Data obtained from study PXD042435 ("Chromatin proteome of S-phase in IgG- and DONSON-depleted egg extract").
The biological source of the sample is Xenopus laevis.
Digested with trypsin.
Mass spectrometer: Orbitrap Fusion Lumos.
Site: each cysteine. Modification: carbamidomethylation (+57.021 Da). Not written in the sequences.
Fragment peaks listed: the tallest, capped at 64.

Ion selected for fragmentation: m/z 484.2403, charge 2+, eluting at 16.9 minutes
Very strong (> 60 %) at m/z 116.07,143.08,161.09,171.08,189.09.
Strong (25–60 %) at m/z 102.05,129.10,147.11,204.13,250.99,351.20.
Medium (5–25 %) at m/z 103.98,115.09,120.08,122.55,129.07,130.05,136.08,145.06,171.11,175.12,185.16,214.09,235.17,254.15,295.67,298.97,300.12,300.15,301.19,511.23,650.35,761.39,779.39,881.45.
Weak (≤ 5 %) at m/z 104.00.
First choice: STEGIEFGK
Confidence: 0.99
Other possibilities: none
Mods: none | Molecular formula: C42H66N10O16 | Calculated monoisotopic mass: 966.4658 Da | Precursor error: +0.2 ppm | Matched intensity: 60% | From protein: Nuclear pore complex protein Nup153 (ranbp2.L, A0A8J1MB46) | Location: 1831-1839 | Protein's organism: Xenopus laevis | Measured neutral mass: 966.466 Da | Order taken from the database: S1-T2, G4-E6
Annotation: 102.05: imm E; 120.08: imm F; 129.10: y1-H2O; 147.11: y1; 161.09: a2; 171.08: b2-H2O; 171.11: internal GI; 189.09: b2; 204.13: y2; 300.12: b3-H2O; 300.15: internal EGI; 351.20: y3; 650.35: y6; 761.39: y7-H2O; 779.39: y7